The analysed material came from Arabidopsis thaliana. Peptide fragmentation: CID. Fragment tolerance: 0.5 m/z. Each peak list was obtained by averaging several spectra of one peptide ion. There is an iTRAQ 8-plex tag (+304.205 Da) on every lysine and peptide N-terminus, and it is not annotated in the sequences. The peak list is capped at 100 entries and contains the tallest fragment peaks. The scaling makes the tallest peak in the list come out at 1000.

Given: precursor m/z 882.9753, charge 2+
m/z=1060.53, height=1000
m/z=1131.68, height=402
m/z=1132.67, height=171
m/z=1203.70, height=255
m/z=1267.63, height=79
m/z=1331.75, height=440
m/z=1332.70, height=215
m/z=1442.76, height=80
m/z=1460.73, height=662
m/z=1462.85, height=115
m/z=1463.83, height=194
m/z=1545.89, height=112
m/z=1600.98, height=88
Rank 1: EEAAPLIEAAYQR [90%]
Chemical formula: C71[13C]7H125N20[15N]O25 | Theoretical neutral mass: 1763.9361 Da | Explained intensity: 61% | Bond coverage: 4 of 12
Fragment annotation: y9 = 1060.53, y10 = 1131.68, y10 iso1 = 1132.67, y12 = 1331.75, y12 iso1 = 1332.70, b11 = 1462.85